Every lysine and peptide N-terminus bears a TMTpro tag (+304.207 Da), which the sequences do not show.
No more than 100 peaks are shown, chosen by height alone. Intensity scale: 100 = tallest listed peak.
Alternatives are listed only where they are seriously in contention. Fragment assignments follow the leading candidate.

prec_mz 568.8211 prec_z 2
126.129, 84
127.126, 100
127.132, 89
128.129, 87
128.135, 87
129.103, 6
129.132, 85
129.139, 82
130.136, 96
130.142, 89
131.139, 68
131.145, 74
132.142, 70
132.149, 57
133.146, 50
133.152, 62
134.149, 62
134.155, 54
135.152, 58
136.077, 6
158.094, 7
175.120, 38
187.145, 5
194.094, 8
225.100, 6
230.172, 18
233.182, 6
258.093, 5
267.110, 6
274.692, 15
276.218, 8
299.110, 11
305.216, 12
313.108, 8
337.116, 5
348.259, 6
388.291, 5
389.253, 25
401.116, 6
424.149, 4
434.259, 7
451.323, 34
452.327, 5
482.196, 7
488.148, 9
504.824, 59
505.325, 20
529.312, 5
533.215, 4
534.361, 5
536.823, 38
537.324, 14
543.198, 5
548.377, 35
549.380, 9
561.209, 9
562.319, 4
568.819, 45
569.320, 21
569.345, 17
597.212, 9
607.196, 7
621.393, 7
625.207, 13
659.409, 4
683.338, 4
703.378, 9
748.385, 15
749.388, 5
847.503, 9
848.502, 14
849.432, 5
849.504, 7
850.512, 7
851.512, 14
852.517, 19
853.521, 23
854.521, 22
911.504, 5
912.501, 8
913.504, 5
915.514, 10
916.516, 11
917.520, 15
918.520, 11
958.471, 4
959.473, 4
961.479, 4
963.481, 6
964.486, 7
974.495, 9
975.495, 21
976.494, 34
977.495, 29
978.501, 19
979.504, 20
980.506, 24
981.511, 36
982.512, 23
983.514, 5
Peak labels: 175.120 = y1 +R; 389.253 = y3 +TI; 703.378 = y6 +QAD; 434.259 = b1 +E; 562.319 = b2 +Q; 748.385 = b4 +AD; 849.432 = b5 +T; 158.094 = y1-NH3; 568.819 = precursor²⁺; 305.216 = tag ion; 126.129 = reporter; 127.126 = reporter; 127.132 = reporter; 128.129 = reporter; 128.135 = reporter; 129.132 = reporter; 129.139 = reporter; 130.136 = reporter; 130.142 = reporter; 131.139 = reporter; 131.145 = reporter; 132.142 = reporter; 132.149 = reporter; 133.146 = reporter; 133.152 = reporter; 134.149 = reporter; 134.155 = reporter; 135.152 = reporter; 569.320 = precursor²⁺ 13C; 749.388 = b4 13C
Hits:
1. EQADTIR (90%)
PTMs: only the fixed ones | Theoretical neutral mass: 1135.6158 Da | Cleavages seen: 5 of 6 | From protein: DnaJ homolog subfamily C member 27 (Dnajc27, Q8CFP6) | Organism: Mus musculus | Stretches of unproven order: A3-D4

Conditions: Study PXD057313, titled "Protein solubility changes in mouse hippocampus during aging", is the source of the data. The sample material stems from Mus musculus. The sample: run type: fraction series; material: hippocampus; fraction: 11. Digest: trypsin. Note that the data were acquired on Orbitrap Exploris 480 with HCD fragmentation.